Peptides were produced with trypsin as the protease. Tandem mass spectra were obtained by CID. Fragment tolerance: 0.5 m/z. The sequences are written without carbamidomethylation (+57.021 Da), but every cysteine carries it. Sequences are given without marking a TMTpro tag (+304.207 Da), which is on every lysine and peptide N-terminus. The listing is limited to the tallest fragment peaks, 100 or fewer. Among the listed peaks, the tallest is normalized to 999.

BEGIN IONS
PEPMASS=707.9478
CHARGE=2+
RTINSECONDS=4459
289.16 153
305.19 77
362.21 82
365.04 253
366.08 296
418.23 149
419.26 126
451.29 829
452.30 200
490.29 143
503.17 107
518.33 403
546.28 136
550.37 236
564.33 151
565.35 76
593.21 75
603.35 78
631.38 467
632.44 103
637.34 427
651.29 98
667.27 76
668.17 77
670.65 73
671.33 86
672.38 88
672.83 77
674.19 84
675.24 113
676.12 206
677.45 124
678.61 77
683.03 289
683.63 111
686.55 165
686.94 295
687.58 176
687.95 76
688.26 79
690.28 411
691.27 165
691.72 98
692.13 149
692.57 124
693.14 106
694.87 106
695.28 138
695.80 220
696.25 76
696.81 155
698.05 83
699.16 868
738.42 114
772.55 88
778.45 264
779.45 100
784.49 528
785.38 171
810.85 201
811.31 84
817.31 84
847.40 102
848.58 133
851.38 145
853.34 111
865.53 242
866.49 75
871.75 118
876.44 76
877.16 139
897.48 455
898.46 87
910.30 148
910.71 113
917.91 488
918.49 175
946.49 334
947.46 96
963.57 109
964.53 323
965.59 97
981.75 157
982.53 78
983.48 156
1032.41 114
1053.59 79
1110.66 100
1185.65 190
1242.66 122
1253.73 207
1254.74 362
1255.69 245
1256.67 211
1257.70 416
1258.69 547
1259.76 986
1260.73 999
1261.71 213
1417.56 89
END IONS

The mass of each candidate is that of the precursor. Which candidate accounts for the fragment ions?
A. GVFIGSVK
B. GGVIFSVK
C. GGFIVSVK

Chosen: B (GGVIFSVK). A count of matched b and y ions gives 9 for A, 13 for B and 9 for C.

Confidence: 99%
Peak annotations:
- y1, 451.29
- y2, 550.37
- y3, 637.34
- y4, 784.49
- y5, 897.48
- y7, 1053.59
- b1, 362.21
- b2, 419.26
- b3, 518.33
- b4, 631.38
- b5, 778.45
- b6, 865.53
- b7, 964.53
- b6-H2O, 847.40
- b7-H2O, 946.49
- a3, 490.29
- a4, 603.35
- precursor-H2O++, 699.16
- y1 isotope, 452.30
- b4 isotope, 632.44
- b5 isotope, 779.45
- y4 isotope, 785.38
- b6 isotope, 866.49
- y5 isotope, 898.46
- b7-H2O isotope, 947.46
- b7 isotope, 965.59